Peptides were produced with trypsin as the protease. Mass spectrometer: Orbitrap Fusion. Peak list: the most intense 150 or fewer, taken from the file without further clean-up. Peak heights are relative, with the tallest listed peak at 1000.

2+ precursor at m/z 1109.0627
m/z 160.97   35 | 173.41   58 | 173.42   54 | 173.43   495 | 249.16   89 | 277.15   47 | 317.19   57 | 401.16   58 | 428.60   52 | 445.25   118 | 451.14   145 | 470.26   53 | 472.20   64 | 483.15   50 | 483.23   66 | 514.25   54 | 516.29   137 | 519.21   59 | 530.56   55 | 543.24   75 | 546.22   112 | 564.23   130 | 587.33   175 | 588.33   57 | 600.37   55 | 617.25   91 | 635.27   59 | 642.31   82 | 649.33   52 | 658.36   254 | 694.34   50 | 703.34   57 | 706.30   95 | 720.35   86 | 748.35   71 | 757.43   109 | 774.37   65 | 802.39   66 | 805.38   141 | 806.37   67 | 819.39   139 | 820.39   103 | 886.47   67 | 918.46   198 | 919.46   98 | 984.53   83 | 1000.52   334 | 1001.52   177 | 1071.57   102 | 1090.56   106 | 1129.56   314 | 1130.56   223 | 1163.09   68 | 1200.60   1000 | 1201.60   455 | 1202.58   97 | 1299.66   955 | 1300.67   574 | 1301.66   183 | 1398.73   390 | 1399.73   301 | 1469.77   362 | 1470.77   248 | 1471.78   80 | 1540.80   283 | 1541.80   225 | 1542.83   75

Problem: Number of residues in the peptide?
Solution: 22 residues.

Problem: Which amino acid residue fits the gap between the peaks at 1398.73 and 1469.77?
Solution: With a residue mass of 71.04, alanine (A) matches the gap of 71.04.

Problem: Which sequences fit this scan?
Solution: LYGDDIAAVVAENEVAAAQAAR, 99%

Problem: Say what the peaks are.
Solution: a2+ at 249.16 | b2+ at 277.15 | y3+ at 317.19 | int. GDDI at 401.16 | y4+ at 445.25 | int. YGDD at 451.14 | int. ENEV at 472.20 | y5+ at 516.29 | b5-H2O+ at 546.22 | b5+ at 564.23 | y6+ at 587.33 | y6+ isotope at 588.33 | y7+ at 658.36 | a7+ at 720.35 | b7+ at 748.35 | y8+ at 757.43 | b8+ at 819.39 | b8+ isotope at 820.39 | y9+ at 886.47 | b9+ at 918.46 | b9+ isotope at 919.46 | y10+ at 1000.52 | y10+ isotope at 1001.52 | y11+ at 1129.56 | y11+ isotope at 1130.56 | y12+ at 1200.60 | y12+ isotope at 1201.60 | y13+ at 1299.66 | y13+ isotope at 1300.67 | y13+ 2nd isotope at 1301.66 | y14+ at 1398.73 | y14+ isotope at 1399.73 | y15+ at 1469.77 | y15+ isotope at 1470.77 | y15+ 2nd isotope at 1471.78 | y16+ at 1540.80 | y16+ isotope at 1541.80

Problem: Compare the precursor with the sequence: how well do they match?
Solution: The expected m/z is 1109.0609, making the error +1.6 ppm.

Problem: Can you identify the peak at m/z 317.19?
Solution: m/z 317.19 corresponds to y3+, i.e. the last 3 residues (AAR), charge 1+.

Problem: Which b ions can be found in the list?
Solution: b2, b5, b7, b8 and b9.

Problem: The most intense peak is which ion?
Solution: m/z 1200.60 is labelled y12+, which refers to the last 12 residues (AENEVAAAQAAR), charge 1+.